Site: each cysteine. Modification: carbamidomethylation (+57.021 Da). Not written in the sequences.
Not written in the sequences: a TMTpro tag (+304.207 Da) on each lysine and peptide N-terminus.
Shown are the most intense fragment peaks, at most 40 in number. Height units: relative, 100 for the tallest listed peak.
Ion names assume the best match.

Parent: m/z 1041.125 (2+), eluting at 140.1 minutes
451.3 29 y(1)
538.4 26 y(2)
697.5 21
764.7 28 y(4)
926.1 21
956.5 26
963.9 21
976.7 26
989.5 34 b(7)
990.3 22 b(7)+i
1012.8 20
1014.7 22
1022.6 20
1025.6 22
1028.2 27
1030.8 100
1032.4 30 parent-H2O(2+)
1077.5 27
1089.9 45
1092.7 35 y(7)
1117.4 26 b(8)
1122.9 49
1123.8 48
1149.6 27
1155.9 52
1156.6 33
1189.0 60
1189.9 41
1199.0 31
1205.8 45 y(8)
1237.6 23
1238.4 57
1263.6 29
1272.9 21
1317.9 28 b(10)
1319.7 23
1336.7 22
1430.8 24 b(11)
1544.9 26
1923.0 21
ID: LSENAGIQSLLLSK
ID confidence: 99%
Elemental formula: C80[13C]14H163N19[15N]4O28
Calculated mass: 2080.2389 Da
Matched intensity: 25%
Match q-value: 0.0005
From protein: Ankycorbin (RAI14, Q9P0K7)
Location: 227-240
Neutral mass: 2080.235 Da
Stretches of unproven order: L1-G6, S9-L10

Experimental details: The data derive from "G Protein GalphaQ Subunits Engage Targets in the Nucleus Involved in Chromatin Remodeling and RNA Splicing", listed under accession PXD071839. Organism of origin: Homo sapiens. Sample conditions: strain: HEK293A; material: cells; extract: streptavidin pulldown of biotinylated proteins; multiplexed conditions: Galphaq(Q209L)-TurboID, Galphaq(wild type)-TurboID, TurboID-CaaX control. Digestion of the proteins employed trypsin. Peptides were fragmented with CID and the spectra were recorded on Orbitrap Fusion. Expect fragment mass errors of up to 0.5 m/z.